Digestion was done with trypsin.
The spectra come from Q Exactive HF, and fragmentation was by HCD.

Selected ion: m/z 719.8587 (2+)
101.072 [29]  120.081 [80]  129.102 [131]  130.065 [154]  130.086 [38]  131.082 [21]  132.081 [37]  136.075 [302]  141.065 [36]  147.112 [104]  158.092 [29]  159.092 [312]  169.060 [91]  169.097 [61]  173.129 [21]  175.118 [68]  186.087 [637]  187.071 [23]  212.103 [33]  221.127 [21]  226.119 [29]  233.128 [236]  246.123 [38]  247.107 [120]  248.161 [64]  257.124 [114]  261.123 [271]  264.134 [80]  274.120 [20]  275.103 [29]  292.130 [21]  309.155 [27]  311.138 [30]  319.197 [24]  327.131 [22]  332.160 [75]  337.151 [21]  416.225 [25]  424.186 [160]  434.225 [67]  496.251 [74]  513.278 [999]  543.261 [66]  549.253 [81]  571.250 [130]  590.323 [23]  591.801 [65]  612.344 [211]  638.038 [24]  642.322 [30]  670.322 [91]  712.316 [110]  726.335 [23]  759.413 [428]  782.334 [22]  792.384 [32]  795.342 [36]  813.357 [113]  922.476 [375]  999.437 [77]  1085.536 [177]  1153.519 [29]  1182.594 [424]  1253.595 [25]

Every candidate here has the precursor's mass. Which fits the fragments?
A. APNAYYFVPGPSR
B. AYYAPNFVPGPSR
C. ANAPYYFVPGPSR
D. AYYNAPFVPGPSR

ANAPYYFVPGPSR, option C. b and y ions matched in the spectrum: 8 for A, 5 for B, 11 for C and 5 for D.

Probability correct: 99%
Annotation: 120.08 -> immonium F, 136.08 -> immonium Y, 158.09 -> a2, 169.06 -> b2-NH3, 169.10 -> internal AP, 175.12 -> y1, 186.09 -> b2, 233.13 -> internal PY-CO, 257.12 -> b3, 261.12 -> internal PY, 311.14 -> internal YF, 327.13 -> internal YY, 332.16 -> internal APY, 337.15 -> b4-NH3, 416.23 -> y4, 424.19 -> internal PYY, 496.25 -> y5-NH3, 513.28 -> y5, 591.80 -> y10(2+), 612.34 -> y6, 670.32 -> internal PYYFV, 759.41 -> y7, 922.48 -> y8, 1085.54 -> y9, 1182.59 -> y10